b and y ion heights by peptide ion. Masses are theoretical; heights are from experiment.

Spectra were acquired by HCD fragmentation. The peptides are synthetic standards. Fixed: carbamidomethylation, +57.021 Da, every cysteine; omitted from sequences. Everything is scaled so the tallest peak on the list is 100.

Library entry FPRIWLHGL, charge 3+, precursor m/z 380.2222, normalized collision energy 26
132.102	2	y1
189.123	3	y2
326.182	9	y3
439.266	3	y4
447.769	5	y7++
496.295	100	y8++
625.346	1	y5
813.477	3	b6

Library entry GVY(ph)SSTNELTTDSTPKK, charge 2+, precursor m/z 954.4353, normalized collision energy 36
147.113	8	y1
157.097	22	b2
275.208	12	y2
372.261	100	y3
400.127	96	b3
473.308	20	y4
487.159	23	b4
560.340	41	y5
675.367	23	y6
776.415	38	y7
789.281	3	b7
877.463	69	y8
990.547	49	y9
1119.589	27	y10
1233.632	32	y11
1334.680	27	y12
1421.712	25	y13
1508.744	23	y14

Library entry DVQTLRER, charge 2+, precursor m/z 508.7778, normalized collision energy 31
175.119	33	y1
215.103	11	b2
304.162	4	y2
343.161	4	b3
401.730	9	y6++
451.264	100	y7++
460.263	6	y3
674.394	3	y5
713.394	3	b6
802.453	2	y6
842.437	15	b7

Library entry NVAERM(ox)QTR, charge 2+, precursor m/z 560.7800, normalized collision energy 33
175.119	100	y1
214.119	92	b2
276.167	18	y2
285.156	22	b3
354.185	58	y5++
404.225	20	y3
414.198	5	b4
454.224	11	y7++
473.724	4	b8++
503.759	5	y8++
551.261	19	y4
570.299	24	b5
717.335	4	b6
845.393	9	b7
946.441	19	b8